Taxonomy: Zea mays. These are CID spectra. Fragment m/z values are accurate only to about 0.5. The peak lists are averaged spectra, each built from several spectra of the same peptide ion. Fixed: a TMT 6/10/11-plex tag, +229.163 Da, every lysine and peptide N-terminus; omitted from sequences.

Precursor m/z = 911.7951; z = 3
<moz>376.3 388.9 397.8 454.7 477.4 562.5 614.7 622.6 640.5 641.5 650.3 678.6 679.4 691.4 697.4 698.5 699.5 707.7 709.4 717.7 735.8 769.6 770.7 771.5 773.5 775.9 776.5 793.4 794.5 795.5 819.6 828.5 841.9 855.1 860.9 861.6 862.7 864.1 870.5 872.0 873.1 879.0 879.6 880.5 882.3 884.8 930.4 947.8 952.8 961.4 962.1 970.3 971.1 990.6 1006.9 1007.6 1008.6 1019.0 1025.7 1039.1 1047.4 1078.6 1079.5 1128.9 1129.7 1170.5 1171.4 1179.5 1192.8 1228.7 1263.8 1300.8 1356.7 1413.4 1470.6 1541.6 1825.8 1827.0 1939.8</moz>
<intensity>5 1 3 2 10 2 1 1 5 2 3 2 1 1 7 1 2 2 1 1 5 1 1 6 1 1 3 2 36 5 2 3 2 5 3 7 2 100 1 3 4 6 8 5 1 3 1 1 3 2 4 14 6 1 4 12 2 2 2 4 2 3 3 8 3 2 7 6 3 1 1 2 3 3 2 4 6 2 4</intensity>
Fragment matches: y1 376.3, y2 477.4, y3 640.5, y4 697.4, y5 794.5, y5++ 397.8, y7 1007.6, y8 1078.6, y9 1192.8, b3 562.5, b6 861.6, b11 1356.7, b14 1541.6, b14++ 771.5, b15++ 828.5, b16++ 864.1, b17 1825.8, b18 1939.8, b18++ 970.3, b19++ 1019.0, b21++ 1128.9, y5-H2O 776.5, b18-H2O++ 961.4, y3 13C 641.5, y4 13C 698.5, y5 13C 795.5, b6 13C 862.7, y7 13C 1008.6
Candidates, best first:
  GFQEGLYM[Oxidation]GAGGGANAVNPGYTK (prob. 0.99)
PTMs: oxidation on M8; Elemental formula: C115[13C]8H187N29[15N]2O37S; Theoretical neutral mass: 2732.3634 Da; Explained intensity: 66%; Protein match: Aquaporin PIP1-5 (PIP1-5, Q9AR14); Protein positions: 154-176; Species: Zea mays; Order taken from the database: G1-Q3, E4-L6, Y7-G11, G12-A14